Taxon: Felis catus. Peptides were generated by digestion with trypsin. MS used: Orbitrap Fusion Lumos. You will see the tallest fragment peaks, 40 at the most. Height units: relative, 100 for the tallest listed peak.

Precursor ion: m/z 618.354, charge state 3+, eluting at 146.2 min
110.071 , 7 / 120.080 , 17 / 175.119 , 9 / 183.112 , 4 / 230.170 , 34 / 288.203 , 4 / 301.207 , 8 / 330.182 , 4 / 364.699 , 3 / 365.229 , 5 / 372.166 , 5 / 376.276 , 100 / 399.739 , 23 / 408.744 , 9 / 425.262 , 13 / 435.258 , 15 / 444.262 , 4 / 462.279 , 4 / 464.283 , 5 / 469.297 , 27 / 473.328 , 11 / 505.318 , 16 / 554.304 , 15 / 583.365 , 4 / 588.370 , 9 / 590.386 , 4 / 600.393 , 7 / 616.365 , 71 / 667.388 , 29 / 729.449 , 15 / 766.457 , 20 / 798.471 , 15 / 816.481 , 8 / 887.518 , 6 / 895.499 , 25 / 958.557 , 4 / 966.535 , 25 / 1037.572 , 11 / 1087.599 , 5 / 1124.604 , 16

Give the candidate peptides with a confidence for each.
* [+229.1629]-APAFLSAAEVLEHLR | 0.99

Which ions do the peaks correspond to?
175.119 [y1], 288.203 [y2], 425.262 [y3], 554.304 [y4], 667.388 [y5], 766.457 [y6], 895.499 [y7], 966.535 [y8], 1037.572 [y9], 1124.604 [y10], 301.207 [b1], 469.297 [b3], 616.365 [b4], 729.449 [b5], 816.481 [b6], 887.518 [b7], 958.557 [b8], 1087.599 [b9], 798.471 [b6-H2O], 588.370 [a4], 110.071 [imm H], 120.080 [imm F], 230.170 [cleaved tag]

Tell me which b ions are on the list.
b1, b3, b4, b5, b6, b7, b8 and b9.

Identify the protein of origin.
Ketimine reductase mu-crystallin (CRYM, A0ABI7YTM2), residues 4 to 18.

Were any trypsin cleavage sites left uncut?
No site was missed.